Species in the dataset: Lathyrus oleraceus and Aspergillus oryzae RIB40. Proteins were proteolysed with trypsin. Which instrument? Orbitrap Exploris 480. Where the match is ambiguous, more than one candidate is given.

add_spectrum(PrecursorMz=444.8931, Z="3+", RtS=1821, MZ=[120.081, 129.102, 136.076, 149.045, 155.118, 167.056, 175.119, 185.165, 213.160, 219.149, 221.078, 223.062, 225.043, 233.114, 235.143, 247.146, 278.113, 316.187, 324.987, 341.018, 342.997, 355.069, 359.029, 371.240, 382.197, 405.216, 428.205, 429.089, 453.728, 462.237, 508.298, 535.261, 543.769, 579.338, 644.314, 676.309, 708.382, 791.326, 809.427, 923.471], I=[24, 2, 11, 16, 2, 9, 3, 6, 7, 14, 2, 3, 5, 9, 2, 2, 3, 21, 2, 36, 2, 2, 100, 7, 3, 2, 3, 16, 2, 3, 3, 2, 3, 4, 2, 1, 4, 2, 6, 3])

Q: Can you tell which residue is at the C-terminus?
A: Arginine [R].

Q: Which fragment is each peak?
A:
175.119: y1 +R
371.240: y3 +PV
508.298: y4 +H
579.338: y5 +A
708.382: y6 +E
809.427: y7 +T
405.216: y7^2
923.471: y8 +N
462.237: y8^2
543.769: y9^2 +Y
247.146: b2 +FV
453.728: y8-17^2
535.261: y9-17^2
219.149: a2
120.081: immonium F
136.076: immonium Y

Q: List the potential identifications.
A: FVYNTEAHPVR (confidence 0.99)

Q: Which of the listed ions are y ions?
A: y1, y3, y4, y5, y6, y7, y8 and y9.